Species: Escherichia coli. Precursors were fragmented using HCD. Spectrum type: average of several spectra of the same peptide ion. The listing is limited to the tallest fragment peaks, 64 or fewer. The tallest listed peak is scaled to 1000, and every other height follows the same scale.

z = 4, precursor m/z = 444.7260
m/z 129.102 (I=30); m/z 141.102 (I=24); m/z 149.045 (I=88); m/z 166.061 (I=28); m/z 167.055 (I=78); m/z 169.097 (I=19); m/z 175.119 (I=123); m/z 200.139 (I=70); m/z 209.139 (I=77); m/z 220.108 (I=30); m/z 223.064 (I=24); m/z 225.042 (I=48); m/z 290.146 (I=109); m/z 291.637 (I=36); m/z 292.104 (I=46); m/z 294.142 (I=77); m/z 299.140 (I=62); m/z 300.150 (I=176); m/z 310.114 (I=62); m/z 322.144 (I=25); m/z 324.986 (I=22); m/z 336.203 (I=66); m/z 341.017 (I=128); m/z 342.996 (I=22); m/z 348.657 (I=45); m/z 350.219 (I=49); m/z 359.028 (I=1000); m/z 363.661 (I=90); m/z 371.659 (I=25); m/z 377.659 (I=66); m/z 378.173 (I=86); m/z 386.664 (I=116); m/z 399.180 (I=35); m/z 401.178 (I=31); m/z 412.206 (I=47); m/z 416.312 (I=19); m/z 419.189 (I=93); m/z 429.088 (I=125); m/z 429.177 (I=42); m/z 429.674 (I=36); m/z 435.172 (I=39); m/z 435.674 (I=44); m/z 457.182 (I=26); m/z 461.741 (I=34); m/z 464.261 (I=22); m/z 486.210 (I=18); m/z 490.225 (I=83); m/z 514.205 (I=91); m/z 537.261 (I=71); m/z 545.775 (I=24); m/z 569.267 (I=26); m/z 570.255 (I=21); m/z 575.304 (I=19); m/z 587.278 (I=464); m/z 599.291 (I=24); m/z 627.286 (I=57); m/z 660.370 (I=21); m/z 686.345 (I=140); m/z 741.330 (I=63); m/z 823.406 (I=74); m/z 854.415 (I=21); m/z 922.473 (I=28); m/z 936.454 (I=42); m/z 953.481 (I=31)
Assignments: [(175.12, "y1"), (290.15, "y2"), (292.10, "b3-H2O"), (294.14, "y5++"), (310.11, "b3"), (336.20, "int VHV"), (350.22, "int IVH"), (401.18, "y3-H2O"), (412.21, "y7++"), (419.19, "y3"), (457.18, "b4"), (461.74, "y8++"), (464.26, "int NIVH"), (486.21, "a5"), (490.23, "y4"), (514.21, "b5"), (537.26, "b10-NH3++"), (545.78, "b10++"), (569.27, "y5-H2O"), (570.26, "y5-NH3"), (575.30, "y10++"), (587.28, "y5"), (599.29, "a6"), (627.29, "b6"), (686.35, "y6"), (741.33, "b7"), (823.41, "y7"), (854.42, "b8"), (922.47, "y8"), (936.45, "b9-NH3"), (953.48, "b9")]
Top candidate: GDHFGLNIVHVPAEDR
Match probability: 99%
Close rivals: none in contention
Molecular formula: C78H118N24O24
Theoretical neutral mass: 1774.8751 Da
Matched intensity: 43%
Cleavages seen: 13 of 15
From protein: GMP synthase [glutamine-hydrolyzing] (guaA, P04079)
Protein positions: 278-293